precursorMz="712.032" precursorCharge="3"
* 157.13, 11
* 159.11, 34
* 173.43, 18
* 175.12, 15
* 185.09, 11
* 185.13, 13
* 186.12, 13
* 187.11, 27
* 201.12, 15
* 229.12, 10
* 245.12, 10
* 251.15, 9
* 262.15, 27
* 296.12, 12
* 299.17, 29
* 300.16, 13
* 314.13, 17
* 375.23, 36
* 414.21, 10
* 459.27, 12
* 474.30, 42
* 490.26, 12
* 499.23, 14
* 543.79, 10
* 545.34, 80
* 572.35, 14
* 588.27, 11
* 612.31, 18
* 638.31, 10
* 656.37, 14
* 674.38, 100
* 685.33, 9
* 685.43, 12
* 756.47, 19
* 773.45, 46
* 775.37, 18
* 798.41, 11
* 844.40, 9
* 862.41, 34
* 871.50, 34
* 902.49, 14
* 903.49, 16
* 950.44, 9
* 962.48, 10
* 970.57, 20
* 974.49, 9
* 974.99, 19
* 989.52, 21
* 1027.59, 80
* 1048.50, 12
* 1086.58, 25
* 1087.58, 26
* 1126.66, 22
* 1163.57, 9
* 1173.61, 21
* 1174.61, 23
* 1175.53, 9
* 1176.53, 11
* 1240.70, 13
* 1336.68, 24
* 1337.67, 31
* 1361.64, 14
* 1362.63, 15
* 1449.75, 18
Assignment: VSPTYHLYSPSEVEAVISR - 0.99
Formula: C96H148N24O31 | Theoretical neutral mass: 2133.0742 Da | Bond coverage: 14 of 18 | Organism: Beta vulgaris
Peak identities:
175.12  y1
262.15  y2
375.23  y3
474.30  y4
545.34  y5
674.38  y6
773.45  y7
902.49  y8
989.52  y9
1086.58  y10
543.79  y10 2+
1173.61  y11
1336.68  y12
1449.75  y13
974.49  y17 2+
187.11  b2
685.33  b6
798.41  b7
1048.50  b9
1361.64  b12
245.12  y2-NH3
656.37  y6-H2O
159.11  a2
185.09  int. SP
201.12  int. IS
229.12  int. EV
251.15  int. HL
296.12  int. PSE-H2O
300.16  int. VEA
314.13  int. PSE
414.21  int. YHL
499.23  int. PTYH
612.31  int. PTYHL
775.37  int. PTYHLY
903.49  y8 13C
974.99  y17 2+ 13C
1087.58  y10 13C
1174.61  y11 13C
1337.67  y12 13C
1362.63  b12 13C

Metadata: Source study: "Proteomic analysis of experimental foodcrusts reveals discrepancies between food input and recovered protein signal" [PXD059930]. The peptides result from digestion with trypsin. The peptide ions were fragmented by HCD; the mass spectrometer was Orbitrap Fusion.